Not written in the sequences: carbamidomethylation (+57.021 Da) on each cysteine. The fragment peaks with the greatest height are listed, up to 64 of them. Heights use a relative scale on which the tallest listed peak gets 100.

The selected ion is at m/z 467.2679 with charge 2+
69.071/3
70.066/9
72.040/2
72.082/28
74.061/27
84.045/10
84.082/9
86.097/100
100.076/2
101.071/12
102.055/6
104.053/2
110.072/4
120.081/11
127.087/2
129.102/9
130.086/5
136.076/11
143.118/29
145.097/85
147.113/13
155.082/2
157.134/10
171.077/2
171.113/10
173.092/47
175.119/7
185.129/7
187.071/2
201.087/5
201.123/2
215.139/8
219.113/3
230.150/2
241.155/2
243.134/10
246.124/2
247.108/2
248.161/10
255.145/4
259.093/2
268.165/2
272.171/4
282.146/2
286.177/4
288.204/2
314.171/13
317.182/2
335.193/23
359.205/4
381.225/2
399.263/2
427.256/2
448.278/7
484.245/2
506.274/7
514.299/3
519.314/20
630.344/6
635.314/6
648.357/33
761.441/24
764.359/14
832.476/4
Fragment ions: a1 (74.061); imm. E-H2O (84.045); imm. K-NH3 (84.082); imm. L/I (86.097); imm. E (102.055); y1-H2O (129.102); y1-NH3 (130.086); a2 (145.097); y1 (147.113); b2-H2O (155.082); internal AI-CO (157.134); b2 (173.092); internal AI (185.129); internal EA (201.087); internal IS (201.123); internal IE-CO (215.139); y2-H2O (230.150); internal IE (243.134); y2 (248.161); b3-H2O (268.165); b3 (286.177); internal AIE (314.171); y3-H2O (317.182); y3 (335.193); y7^2+ (381.225); internal IEAI (427.256); y4 (448.278); y5 (519.314); y6-H2O (630.344); y6 (648.357); y7 (761.441); y8 (832.476)
Proposed peptides: {"TAIEAISTK": "99%"}
Mods: none | Molecular formula: C40H72N10O15 | Mass error: +3.6 ppm | Matched intensity: 72% | Measured neutral mass: 932.521 Da

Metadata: The digestion used trypsin. MS2 fragmentation method: HCD.